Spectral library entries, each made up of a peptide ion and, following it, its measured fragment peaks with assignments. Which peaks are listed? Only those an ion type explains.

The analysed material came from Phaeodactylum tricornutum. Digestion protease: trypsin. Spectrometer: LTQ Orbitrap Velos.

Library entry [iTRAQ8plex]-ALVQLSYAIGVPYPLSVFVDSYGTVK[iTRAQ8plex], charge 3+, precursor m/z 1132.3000
136.076	405	imm. Y
233.128	210	int. PY-CO
261.122	285	int. PY
298.176	116	int. PLS
451.315	477	y1
550.384	241	y2
588.398	273	b3
708.451	467	y4
716.456	329	b4
829.542	378	b5
898.570	256	b6-H2O
916.580	379	b6
958.544	252	y6
1073.577	332	y7
1079.641	223	b7
1150.678	809	b8
1172.645	196	y8
1263.748	473	b9
1319.710	337	y9
1320.776	521	b10
1418.780	132	y10
1419.847	999	b11
1715.952	178	y13
Certainty: 0.99

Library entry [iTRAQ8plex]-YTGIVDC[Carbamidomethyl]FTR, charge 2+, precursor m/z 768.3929
112.087	94	imm. R-NH3
133.043	84	imm. C(cam)
136.076	195	imm. Y
158.092	129	y1-NH3
175.119	552	y1
259.140	139	y2-NH3
276.065	102	int. DC[Carbamidomethyl]
276.167	93	y2
305.210	158	whole tag
375.135	81	int. VDC[Carbamidomethyl]
406.208	98	y3-NH3
423.236	93	y3
440.279	118	a1
468.274	292	b1
583.265	999	y4
626.342	153	b3
698.293	130	y5
739.425	140	b4
797.362	142	y6
953.523	97	b6
967.467	189	y8
1068.516	378	y9
Certainty: 0.99

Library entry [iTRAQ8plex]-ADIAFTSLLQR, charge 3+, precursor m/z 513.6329
175.119	136	y1
191.118	52	int. AF-CO
201.123	37	int. SL
219.112	25	int. AF
221.128	48	int. FT-CO
242.150	25	int. LQ
249.123	28	int. FT
286.151	58	y2-NH3
303.177	88	y2
376.247	92	b1
399.234	27	y3-NH3
416.261	203	y3
423.746	26	y7-H2O++
491.274	999	b2
529.346	167	y4
576.362	47	a3
604.358	538	b3
616.377	401	y5
647.399	39	a4
675.394	590	b4
699.413	23	y6-H2O
717.425	491	y6
822.463	65	b5
846.484	78	y7-H2O
864.493	314	y7
917.524	43	y8-H2O
935.529	98	y8
992.524	25	b7-H2O
Certainty: 0.99

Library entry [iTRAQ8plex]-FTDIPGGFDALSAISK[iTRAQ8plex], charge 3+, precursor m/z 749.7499
451.315	309	y1
474.198	350	int. PGGFD
538.347	657	y2
545.235	174	int. PGGFDA
651.430	385	y3
668.355	54	b3
676.865	42	y11-NH3++
722.469	273	y4
733.909	109	y12++
743.756	55	precursor-H2O+++
781.435	999	b4
809.500	500	y5
922.590	79	y6
992.528	71	b7
1139.591	53	b8
1254.625	74	b9
1325.662	169	b10
1438.753	44	b11
Certainty: 0.99